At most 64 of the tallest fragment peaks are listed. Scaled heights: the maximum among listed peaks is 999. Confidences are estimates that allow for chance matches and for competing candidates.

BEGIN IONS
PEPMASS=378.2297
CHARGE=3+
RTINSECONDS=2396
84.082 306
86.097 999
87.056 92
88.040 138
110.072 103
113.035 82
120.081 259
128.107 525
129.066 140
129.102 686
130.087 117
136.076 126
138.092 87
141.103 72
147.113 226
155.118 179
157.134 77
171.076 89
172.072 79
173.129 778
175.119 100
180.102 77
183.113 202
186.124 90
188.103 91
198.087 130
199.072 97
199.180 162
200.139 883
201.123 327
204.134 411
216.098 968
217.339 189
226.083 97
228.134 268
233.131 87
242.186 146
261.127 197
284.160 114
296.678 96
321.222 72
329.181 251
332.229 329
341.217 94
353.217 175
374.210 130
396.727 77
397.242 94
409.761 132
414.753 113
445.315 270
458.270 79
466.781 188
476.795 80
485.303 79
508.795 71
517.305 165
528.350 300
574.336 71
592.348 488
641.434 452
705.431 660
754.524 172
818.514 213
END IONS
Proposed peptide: VTNLLM(ox)LKGK (confident)
Precursor error: -1.1 ppm; Share of listed intensity explained: 76%; Bond coverage: 9 of 9; Order taken from the database: none
What each peak is: 84.082 = immonium K-NH3 | 86.097 = immonium L/I | 87.056 = immonium N | 129.102 = y1-H2O | 130.087 = y1-NH3 | 147.113 = y1 | 173.129 = a2 | 183.113 = b2-H2O | 186.124 = y2-H2O | 188.103 = internal TN-CO | 198.087 = internal TN-H2O | 200.139 = internal NL-CO | 201.123 = b2 | 204.134 = y2 | 216.098 = internal TN | 228.134 = internal NL | 233.131 = internal LM(ox)-CO | 242.186 = internal LK | 261.127 = internal LM(ox) | 296.678 = y5++ | 321.222 = y6-CH4SO++ | 329.181 = internal TNL | 332.229 = y3 | 341.217 = internal NLL | 353.217 = y6++ | 374.210 = internal LLM(ox) | 409.761 = y7++ | 445.315 = y4 | 458.270 = y8-NH3++ | 466.781 = y8++ | 508.795 = y9-NH3++ | 517.305 = y9++ | 528.350 = y5-CH4SO | 592.348 = y5 | 641.434 = y6-CH4SO | 705.431 = y6 | 818.514 = y7

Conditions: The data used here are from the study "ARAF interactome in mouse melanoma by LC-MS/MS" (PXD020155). The biological material was derived from Mus musculus. Sample conditions: strain: NRAS-mutated mouse melanoma cells; material: cultured melanoma cells; medium: HAM F-12 with 10% fetal bovine serum; extract: anti-ARAF immunoprecipitation, on-bead tryptic digest. The protease here was trypsin. Instrument: Q Exactive HF-X, HCD.